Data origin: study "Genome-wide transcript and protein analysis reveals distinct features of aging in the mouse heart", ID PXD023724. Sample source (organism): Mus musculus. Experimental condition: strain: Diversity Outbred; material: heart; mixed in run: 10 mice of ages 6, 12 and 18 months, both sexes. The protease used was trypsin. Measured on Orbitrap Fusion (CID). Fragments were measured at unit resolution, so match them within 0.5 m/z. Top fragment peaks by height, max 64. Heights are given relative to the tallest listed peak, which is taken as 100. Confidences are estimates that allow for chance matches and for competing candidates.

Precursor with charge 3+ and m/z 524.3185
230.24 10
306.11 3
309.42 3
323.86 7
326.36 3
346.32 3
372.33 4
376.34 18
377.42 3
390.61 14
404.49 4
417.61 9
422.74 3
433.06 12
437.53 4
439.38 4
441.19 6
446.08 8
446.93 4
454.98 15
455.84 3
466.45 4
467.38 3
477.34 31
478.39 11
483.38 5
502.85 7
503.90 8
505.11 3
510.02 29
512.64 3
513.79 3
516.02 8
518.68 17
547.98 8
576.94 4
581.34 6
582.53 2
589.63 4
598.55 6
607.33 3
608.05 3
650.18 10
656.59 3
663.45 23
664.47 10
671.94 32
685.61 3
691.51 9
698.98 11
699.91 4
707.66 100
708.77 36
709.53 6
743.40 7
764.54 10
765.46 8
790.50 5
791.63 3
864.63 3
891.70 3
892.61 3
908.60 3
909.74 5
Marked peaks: 376.34 [y1]; 477.34 [y2]; 663.45 [y3]; 764.54 [y4]; 483.38 [b2]; 908.60 [b6]; 454.98 [b6(2+)]; 547.98 [b7(2+)]; 691.51 [b4-NH3]; 518.68 [prec-H2O(3+)]; 377.42 [y1 isotope]; 478.39 [y2 isotope]; 664.47 [y3 isotope]
Assignment: [TMT6plex]-PRPQVTWTK[TMT6plex] [secure, 99%]
Modified residues: a TMT 6/10/11-plex tag on the N-terminus and a TMT 6/10/11-plex tag on K9 | Molecular formula: C67[13C]8H121N17[15N]2O17 | Calculated mass: 1569.9397 Da | Precursor error: -3.8 ppm | Bonds covered: 5 of 8 | From protein: Myosin-binding protein C, cardiac-type (Mybpc3, O70468) | Observed mass: 1569.934 Da